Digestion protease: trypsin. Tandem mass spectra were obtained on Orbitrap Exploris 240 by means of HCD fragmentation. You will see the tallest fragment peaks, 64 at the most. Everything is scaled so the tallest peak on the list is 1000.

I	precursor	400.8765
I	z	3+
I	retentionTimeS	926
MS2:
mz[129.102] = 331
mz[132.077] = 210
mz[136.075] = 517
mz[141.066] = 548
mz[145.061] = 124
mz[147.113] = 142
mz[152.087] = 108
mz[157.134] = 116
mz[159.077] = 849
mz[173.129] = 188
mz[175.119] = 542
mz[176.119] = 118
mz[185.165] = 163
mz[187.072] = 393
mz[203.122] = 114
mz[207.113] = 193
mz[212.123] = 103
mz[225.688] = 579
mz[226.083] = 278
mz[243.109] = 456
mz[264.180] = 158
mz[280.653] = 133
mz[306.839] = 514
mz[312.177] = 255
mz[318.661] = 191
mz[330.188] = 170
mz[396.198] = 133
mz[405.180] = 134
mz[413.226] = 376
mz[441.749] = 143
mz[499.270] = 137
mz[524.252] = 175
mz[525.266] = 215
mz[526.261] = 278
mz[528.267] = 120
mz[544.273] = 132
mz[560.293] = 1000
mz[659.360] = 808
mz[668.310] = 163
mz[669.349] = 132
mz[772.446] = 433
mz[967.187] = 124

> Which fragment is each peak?
y1 = 175.119, y2 = 312.177, y3 = 413.226, y3^2 = 207.113, y4 = 560.293, y4^2 = 280.653, y5 = 659.360, y5^2 = 330.188, y6 = 772.446, b2 = 187.072, y3-NH3 = 396.198, y7-H2O^2 = 441.749, y8-NH3^2 = 499.270, b5-H2O = 524.252, a2 = 159.077, internal NQ = 243.109

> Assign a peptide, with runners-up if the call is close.
GENQIVFTHR (firm)